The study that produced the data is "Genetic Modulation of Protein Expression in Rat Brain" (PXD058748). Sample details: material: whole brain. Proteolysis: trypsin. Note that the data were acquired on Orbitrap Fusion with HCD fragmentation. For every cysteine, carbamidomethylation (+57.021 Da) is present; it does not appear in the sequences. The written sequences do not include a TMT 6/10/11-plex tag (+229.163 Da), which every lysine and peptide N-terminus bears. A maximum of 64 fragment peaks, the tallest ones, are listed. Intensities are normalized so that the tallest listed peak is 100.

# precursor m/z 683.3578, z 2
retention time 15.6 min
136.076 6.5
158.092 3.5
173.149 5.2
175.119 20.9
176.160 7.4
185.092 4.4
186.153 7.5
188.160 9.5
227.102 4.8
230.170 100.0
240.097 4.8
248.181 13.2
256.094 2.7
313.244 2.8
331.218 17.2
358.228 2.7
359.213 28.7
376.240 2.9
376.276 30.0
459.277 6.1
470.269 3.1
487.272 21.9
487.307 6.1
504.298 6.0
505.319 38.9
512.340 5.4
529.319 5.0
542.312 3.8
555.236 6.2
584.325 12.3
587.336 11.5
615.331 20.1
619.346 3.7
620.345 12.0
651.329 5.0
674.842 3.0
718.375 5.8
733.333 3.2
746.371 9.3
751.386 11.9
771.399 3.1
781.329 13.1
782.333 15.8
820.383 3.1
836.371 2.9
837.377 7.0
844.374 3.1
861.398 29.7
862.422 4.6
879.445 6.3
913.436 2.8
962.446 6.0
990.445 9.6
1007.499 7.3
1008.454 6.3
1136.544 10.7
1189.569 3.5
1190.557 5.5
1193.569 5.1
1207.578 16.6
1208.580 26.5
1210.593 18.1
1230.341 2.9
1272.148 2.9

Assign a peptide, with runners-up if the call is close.
EQQMDEK [confident]

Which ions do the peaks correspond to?
y1 +K = 376.276, y2 +E = 505.319, y3 +D = 620.345, y4 +M = 751.386, y5 +Q = 879.445, y6 +Q = 1007.499, b1 +E = 359.213, b2 +Q = 487.272, b3 +Q = 615.331, b4 +M = 746.371, b5 +D = 861.398, b6 +E = 990.445, y2-H2O = 487.307, y5-NH3 = 862.422, b5-NH3 = 844.374, a1 = 331.218, a2 = 459.277, a3 = 587.336, a4 = 718.375, a6 = 962.446, precursor-NH3 2+ = 674.842, intact tag = 230.170

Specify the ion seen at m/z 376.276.
m/z 376.276 is due to y1, that is, the last residue (K), charge 1+.

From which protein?
Rabenosyn, RAB effector (Rbsn, D3ZL11), residues 262 to 268.

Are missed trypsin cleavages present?
Count: 0.

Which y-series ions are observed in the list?
y1, y2, y3, y4, y5 and y6.